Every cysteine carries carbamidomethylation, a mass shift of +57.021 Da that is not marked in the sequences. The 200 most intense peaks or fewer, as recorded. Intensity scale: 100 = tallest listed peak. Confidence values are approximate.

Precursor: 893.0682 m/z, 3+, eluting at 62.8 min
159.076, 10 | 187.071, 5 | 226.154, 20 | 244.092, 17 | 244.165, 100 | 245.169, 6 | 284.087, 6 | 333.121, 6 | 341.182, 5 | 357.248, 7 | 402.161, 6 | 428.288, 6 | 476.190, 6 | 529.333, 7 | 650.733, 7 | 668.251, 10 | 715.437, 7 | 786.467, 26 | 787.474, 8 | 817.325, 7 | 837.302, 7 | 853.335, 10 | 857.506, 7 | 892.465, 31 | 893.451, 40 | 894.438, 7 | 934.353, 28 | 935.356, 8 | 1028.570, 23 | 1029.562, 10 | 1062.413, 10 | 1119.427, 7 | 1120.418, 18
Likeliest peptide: GEPPHAGDDEDQGTDQGNAASVTAIPK
Chance of being right: 90%
Alternatives: n/a
Molecular formula: C109H169N33O46
Monoisotopic mass: 2676.1899 Da
Error: -2.7 ppm
Intensity explained: 57%
Cleavages seen: 10 of 26
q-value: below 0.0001
Source protein: ATP-dependent zinc metalloprotease FtsH (ftsH, Q5LNU8)
Protein's organism: Ruegeria pomeroyi
Observed mass: 2676.183 Da
Residues the ladder does not order: G1-E2, P3-D11, Q12-Q16, G17-N18, S21-V22, P26-K27
Annotated peaks: 159.076 -> a2, 187.071 -> b2, 226.154 -> y2-H2O, 244.092 -> int DQ, 244.165 -> y2, 245.169 -> y2 iso1, 357.248 -> y3, 402.161 -> int DQGT, 428.288 -> y4, 529.333 -> y5, 715.437 -> y7, 786.467 -> y8, 787.474 -> y8 iso1, 857.506 -> y9, 1028.570 -> y11, 1120.418 -> b11

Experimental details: The study's record names Alteromonas macleodii and Ruegeria pomeroyi DSS-3. Conditions of this sample: strain: DSS-3; material: cells; medium: acetate. Protease: trypsin. Run on Orbitrap Fusion.